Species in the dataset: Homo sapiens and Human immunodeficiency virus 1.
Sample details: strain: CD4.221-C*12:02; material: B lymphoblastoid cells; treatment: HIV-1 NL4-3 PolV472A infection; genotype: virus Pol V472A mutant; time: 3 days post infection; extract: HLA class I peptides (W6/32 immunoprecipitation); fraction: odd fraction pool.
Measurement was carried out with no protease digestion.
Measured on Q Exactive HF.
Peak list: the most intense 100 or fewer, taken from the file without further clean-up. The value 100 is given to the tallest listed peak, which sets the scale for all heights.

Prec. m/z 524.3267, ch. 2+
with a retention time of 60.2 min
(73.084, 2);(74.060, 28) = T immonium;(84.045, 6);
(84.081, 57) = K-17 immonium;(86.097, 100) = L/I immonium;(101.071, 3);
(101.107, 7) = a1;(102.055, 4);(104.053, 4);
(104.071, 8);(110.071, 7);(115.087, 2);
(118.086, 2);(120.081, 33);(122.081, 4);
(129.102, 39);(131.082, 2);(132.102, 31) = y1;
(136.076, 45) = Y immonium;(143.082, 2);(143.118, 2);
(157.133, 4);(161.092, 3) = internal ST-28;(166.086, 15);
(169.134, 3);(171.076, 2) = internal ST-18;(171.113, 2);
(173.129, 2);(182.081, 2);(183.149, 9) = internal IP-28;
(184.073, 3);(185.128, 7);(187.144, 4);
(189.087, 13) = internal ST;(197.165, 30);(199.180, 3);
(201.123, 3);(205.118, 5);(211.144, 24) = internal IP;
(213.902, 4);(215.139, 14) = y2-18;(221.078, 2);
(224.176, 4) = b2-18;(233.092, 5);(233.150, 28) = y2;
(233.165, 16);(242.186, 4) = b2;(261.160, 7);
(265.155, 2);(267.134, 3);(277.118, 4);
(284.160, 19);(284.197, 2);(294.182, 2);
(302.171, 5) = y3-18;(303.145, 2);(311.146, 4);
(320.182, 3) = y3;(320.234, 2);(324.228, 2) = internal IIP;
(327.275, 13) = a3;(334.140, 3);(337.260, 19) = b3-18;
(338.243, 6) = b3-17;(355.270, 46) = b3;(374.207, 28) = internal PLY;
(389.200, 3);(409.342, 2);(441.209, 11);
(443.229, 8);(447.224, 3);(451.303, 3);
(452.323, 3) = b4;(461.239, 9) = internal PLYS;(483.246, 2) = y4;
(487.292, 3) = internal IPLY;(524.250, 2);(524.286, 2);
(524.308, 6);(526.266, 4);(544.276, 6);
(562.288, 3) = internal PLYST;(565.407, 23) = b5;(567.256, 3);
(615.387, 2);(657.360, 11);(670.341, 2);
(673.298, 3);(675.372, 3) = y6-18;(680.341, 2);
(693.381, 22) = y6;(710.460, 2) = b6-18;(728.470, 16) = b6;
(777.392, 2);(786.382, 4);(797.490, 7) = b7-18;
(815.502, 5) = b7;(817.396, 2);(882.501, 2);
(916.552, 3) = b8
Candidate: KIIPLYSTL [near certain]
PTMs: none
Calculated monoisotopic mass: 1046.6376 Da
Mass error: +1.2 ppm
Cleavages seen: 7 of 8
Taxon: Homo sapiens